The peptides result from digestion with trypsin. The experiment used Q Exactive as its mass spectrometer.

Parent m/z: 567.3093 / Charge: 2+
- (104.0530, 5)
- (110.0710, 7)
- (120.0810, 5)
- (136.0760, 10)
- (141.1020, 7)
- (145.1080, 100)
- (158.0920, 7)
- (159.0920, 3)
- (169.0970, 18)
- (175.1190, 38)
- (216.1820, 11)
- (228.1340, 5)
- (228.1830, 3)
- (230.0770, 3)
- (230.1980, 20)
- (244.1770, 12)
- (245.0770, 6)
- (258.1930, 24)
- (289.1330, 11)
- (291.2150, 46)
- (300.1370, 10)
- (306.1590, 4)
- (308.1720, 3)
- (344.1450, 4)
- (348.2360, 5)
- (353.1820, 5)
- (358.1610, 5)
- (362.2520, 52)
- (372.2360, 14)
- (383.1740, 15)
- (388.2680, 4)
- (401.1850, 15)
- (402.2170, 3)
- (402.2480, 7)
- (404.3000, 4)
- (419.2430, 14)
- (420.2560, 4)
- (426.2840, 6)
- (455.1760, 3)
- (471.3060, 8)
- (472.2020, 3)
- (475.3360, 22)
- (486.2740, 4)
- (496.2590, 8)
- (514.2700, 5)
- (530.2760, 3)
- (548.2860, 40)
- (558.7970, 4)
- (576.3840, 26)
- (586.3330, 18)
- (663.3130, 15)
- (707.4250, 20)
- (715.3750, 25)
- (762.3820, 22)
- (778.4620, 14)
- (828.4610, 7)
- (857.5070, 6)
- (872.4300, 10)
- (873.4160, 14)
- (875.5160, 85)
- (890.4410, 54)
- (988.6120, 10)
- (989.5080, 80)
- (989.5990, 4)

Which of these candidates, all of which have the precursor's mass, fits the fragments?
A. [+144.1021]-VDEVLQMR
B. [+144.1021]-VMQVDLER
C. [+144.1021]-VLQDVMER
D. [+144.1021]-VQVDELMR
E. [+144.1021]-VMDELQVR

D, namely [+144.1021]-VQVDELMR.

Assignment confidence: 0.99
Annotated peaks:
- imm(M), 104.0530
- whole tag, 145.1080
- y1-NH3, 158.0920
- y1, 175.1190
- a1, 216.1820
- b1, 244.1770
- y2-NH3, 289.1330
- y2, 306.1590
- int VDE, 344.1450
- int DEL, 358.1610
- b2, 372.2360
- y3-NH3, 402.2170
- y3, 419.2430
- b3, 471.3060
- int QVDE, 472.2020
- y4-H2O, 530.2760
- y4, 548.2860
- precursor-NH3++, 558.7970
- b4, 586.3330
- y5, 663.3130
- b5, 715.3750
- y6, 762.3820
- b6, 828.4610
- y7-H2O, 872.4300
- y7-NH3, 873.4160
- y7, 890.4410